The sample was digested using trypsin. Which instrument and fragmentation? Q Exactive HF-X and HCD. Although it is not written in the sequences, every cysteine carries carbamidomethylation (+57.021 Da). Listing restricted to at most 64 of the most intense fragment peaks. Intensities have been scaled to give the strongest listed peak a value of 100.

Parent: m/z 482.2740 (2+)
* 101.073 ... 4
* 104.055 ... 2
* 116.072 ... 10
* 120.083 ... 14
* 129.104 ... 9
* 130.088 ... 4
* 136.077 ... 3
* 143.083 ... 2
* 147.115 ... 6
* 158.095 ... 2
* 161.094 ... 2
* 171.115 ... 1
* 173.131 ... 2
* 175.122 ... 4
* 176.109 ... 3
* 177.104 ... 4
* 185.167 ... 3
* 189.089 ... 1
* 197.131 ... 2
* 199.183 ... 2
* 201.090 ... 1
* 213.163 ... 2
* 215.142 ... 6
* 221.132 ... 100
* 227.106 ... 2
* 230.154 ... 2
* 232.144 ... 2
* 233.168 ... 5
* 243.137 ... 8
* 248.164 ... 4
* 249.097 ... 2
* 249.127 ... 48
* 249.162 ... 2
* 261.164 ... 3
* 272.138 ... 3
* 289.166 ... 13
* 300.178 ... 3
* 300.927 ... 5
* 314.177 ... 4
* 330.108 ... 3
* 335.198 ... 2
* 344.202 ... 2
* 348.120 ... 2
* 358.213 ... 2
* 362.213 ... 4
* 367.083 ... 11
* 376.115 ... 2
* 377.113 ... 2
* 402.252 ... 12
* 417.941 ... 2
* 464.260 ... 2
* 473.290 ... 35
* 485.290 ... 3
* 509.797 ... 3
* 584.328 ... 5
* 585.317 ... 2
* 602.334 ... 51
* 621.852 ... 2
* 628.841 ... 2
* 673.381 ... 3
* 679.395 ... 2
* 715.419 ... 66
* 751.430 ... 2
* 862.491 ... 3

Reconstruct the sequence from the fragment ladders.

With m/z 482.2740 and charge 2+, the precursor has a neutral mass of 962.533 Da.

Stepping through the y ions from the C-terminus, beginning from water plus a proton (19.018):
y1 175.122: +156.104 = R
y2 232.144: +57.022 = G
y3 289.166: +57.022 = G
y4 402.252: +113.086 = L/I
y5 473.290: +71.038 = A
y6 602.334: +129.044 = E
y7 715.419: +113.085 = L/I
y8 862.491: +147.072 = F
Last y ion to whole peptide (MH+): 101.05 = T

Beginning at a proton (1.007), read the b ions from the N-terminus:
b2 249.127: +248.120 = a gap, perhaps F + T
b3 362.213: +113.086 = L/I

The match is TFIEALGGR (calculated mass 962.519 Da). The steps do not tell L from I, so the letters chosen there are not shown by the ladders.

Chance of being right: 99%
Interpreted peaks: 120.083 Imm-F | 158.095 y1-NH3 | 171.115 int LG | 175.122 y1 | 201.090 int EA | 215.142 int IE-CO | 221.132 a2 | 232.144 y2 | 233.168 int FI-CO | 243.137 int IE | 249.127 b2 | 261.164 int FI | 272.138 y3-NH3 | 289.166 y3 | 314.177 int IEA | 344.202 b3-H2O | 358.213 y7++ | 362.213 b3 | 402.252 y4 | 473.290 y5 | 584.328 y6-H2O | 602.334 y6 | 715.419 y7 | 862.491 y8